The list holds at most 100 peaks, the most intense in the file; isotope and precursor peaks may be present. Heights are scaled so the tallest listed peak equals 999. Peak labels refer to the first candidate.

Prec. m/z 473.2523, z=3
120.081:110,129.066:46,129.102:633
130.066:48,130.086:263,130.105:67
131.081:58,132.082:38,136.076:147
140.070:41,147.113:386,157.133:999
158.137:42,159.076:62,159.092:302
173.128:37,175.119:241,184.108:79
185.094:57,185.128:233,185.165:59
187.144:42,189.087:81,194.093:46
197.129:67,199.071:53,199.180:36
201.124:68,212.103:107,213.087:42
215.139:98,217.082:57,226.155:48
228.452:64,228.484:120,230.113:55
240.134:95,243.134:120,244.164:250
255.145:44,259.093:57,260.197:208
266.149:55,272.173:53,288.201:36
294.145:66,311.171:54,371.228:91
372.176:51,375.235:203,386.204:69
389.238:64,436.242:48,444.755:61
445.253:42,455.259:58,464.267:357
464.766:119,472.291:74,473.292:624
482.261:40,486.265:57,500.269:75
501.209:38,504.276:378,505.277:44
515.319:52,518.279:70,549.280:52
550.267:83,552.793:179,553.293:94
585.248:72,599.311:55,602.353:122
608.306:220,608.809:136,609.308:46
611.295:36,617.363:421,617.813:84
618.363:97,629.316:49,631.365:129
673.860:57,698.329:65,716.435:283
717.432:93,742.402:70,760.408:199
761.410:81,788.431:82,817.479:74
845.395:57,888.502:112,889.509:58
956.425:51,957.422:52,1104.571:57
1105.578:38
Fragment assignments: 147.113 -> y1, 260.197 -> y2, 389.238 -> y3, 518.279 -> y4, 631.365 -> y5, 760.408 -> y6, 888.502 -> y7, 444.755 -> y7^2, 1104.571 -> y9, 552.793 -> y9^2, 673.860 -> y11^2, 185.128 -> b2, 129.102 -> y1-H2O, 130.086 -> y1-NH3, 371.228 -> y3-H2O, 500.269 -> y4-H2O, 742.402 -> y6-H2O, 436.242 -> y7-NH3^2, 608.306 -> y10-H2O^2, 157.133 -> a2, 372.176 -> int ELE, 130.105 -> y1-H2O iso1, 158.137 -> a2 iso1, 445.253 -> y7^2 iso1, 553.293 -> y9^2 iso1, 608.809 -> y10-H2O^2 iso1, 609.308 -> y10-H2O^2 iso2, 761.410 -> y6 iso1, 889.509 -> y7 iso1, 1105.578 -> y9 iso1
Best candidate: ALESEKELEELK
Reliability: 99%
Residues whose order the peaks leave open: S4-E5
Probable second peptide in the scan: QTVLESIR (2+), giving 175.119 -> y1, 230.113 -> b2, 288.201 -> y2, 375.235 -> y3, 504.276 -> y4, 617.363 -> y5, 817.479 -> y7

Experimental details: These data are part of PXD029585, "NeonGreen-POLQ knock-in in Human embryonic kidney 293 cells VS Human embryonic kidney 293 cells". The sample analysed here came from Homo sapiens. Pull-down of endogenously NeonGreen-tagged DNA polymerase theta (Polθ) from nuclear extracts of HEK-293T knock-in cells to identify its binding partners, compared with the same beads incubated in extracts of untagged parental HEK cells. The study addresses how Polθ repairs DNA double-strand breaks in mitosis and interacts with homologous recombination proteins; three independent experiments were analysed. Sample conditions: strain: HEK-293T; material: nuclear extract; extract: mNeonGreen-Trap immunoprecipitation. Proteins were cut into peptides with trypsin. Setup: Orbitrap Exploris 480, HCD.